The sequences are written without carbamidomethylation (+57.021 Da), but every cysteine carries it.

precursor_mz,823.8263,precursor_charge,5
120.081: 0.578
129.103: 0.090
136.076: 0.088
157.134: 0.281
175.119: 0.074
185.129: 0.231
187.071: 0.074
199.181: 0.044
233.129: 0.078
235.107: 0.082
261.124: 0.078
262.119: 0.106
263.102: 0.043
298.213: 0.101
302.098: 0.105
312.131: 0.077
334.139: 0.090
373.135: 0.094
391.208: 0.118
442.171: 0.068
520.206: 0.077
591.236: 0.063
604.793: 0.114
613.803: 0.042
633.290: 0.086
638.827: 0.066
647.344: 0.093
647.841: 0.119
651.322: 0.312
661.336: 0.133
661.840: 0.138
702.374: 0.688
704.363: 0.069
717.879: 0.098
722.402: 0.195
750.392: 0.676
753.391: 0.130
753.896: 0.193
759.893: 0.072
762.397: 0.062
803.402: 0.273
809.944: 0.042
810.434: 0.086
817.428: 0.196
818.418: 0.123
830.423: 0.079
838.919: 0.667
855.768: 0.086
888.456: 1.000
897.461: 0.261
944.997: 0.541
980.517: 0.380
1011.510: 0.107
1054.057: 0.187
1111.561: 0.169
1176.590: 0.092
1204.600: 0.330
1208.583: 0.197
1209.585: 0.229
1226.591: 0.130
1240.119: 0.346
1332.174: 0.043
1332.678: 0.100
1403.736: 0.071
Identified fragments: 888.46 y16++, 702.37 y12++, 750.39 b6+, 838.92 y15++, 120.08 imm. F, 945.00 y17++, 980.52 y18++, 1240.12 y23++, 1204.60 y22++, 651.32 b5+, 157.13 int LA-CO, 803.40 y14++, 897.46 b7+, 185.13 int LA, 1209.59 b11-NH3+, 1208.58 b11-H2O+, 817.43 y7+, 722.40 a6+, 753.90 b14-NH3++, 1054.06 y19++, 1111.56 y20++, 661.84 b12-NH3++, 661.34 b12-H2O++, 1226.59 b11+, 753.39 b14-H2O++, 391.21 b3+, 604.79 b11-H2O++, 1011.51 b8+, 262.12 int FN, 302.10 int GED, 298.21 int ILA, 1332.68 y25++ isotope, 717.88 b13-H2O++, 373.14 int AGED, 334.14 int DFA, 136.08 imm. Y, 810.43 b15-NH3++, 235.11 int FS, 233.13 int PY-CO, 261.12 int PY, 187.07 int GE, 175.12 y1+, 759.89 y13++, 1403.74 y12+, 762.40 b14++, 263.10 int DF, 1332.17 y25++, 613.80 b11++, 809.94 b15-H2O++
Rank 1: RFSPYVFNGGTILAIAGEDFAIVASDTRLSEGFSIHTR - very high, 99%
Mods: none
Calculated mass: 4114.0912 Da
Matched intensity: 89%
Source protein: Proteasome subunit beta type-1 (PSMB1, P20618)
Species: Homo sapiens
Precursor neutral mass: 4114.095 Da

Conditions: Biological source: Homo sapiens. Frag. method: HCD.